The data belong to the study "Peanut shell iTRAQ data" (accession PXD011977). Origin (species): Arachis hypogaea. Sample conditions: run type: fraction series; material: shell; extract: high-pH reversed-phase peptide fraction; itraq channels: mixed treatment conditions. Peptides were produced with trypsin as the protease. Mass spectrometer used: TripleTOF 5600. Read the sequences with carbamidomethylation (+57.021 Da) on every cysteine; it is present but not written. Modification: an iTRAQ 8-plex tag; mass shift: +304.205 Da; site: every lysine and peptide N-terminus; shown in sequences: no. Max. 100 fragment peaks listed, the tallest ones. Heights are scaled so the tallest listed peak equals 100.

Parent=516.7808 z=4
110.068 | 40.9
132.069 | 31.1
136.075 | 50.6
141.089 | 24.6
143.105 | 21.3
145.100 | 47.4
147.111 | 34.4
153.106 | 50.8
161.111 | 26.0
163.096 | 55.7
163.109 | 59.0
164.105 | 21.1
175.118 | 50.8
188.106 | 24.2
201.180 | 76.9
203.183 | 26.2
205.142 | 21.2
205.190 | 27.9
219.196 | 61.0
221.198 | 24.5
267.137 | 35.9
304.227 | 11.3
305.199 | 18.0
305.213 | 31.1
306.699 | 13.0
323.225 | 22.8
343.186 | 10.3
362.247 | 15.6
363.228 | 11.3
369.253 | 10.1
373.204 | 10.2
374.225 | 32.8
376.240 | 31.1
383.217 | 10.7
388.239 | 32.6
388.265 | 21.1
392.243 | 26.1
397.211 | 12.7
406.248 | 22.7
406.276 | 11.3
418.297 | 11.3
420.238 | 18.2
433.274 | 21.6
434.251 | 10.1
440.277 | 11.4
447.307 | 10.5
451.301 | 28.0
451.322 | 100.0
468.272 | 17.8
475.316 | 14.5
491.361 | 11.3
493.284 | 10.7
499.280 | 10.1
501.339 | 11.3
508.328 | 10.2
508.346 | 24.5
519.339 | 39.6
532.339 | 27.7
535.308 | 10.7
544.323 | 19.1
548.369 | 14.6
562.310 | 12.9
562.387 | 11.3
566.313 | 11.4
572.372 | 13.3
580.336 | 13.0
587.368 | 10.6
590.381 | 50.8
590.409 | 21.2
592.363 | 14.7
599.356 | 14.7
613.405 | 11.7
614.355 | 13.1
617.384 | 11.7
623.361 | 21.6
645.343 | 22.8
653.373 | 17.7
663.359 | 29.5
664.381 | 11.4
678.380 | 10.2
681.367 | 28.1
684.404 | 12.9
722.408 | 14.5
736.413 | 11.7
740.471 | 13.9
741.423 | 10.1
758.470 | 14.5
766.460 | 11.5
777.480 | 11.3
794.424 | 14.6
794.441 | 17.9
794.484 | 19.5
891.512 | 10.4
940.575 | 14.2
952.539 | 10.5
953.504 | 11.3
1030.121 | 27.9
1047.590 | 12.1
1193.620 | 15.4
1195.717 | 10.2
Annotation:
451.322  y1
508.346  y2
623.361  y3
392.243  b1
493.284  b2
580.336  b3
681.367  b4
794.441  b5
562.310  b3-H2O
663.359  b4-H2O
653.373  a4
766.460  a5
305.213  cleaved tag
Putative IDs: {"STSTLFVASDQDGK": "probable, 90%"}
Calculated monoisotopic mass: 2063.0996 Da | Error: -2.7 ppm | Bond coverage: 8 of 13 | Order taken from the database: F6-Q11